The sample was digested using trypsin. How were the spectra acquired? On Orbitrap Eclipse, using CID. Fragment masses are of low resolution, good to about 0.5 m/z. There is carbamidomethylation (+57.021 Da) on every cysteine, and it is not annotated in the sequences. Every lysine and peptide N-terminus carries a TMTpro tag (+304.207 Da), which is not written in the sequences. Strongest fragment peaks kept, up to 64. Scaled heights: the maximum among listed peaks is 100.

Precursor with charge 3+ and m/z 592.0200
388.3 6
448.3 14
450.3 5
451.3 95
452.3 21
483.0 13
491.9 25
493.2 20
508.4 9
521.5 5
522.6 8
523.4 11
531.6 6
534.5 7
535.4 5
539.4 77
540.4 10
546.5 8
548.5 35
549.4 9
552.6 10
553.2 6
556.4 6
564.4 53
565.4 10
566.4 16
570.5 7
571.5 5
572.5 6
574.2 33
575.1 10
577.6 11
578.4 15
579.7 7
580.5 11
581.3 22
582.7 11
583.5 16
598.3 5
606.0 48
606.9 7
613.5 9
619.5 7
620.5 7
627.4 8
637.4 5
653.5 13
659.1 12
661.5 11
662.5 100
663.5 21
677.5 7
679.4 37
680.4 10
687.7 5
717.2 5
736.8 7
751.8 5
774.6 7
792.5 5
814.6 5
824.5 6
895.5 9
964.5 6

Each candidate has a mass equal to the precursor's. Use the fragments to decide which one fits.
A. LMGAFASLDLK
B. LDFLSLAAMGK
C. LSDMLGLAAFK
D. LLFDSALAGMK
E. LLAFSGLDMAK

A, LMGAFASLDLK.

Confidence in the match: almost certain
Peak labels:
* 448.3 = b6(2+)
* 451.3 = y1
* 452.3 = y1 13C
* 491.9 = b7(2+)
* 539.4 = b8-H2O(2+)
* 548.5 = b8(2+)
* 564.4 = y2
* 565.4 = y2 13C
* 578.4 = a3
* 606.0 = b9(2+)
* 613.5 = y9(2+)
* 653.5 = b10-H2O(2+)
* 662.5 = b10(2+)
* 677.5 = b4
* 679.4 = y3
* 680.4 = y3 13C
* 792.5 = y4
* 824.5 = b5
* 895.5 = b6
* 964.5 = b7-H2O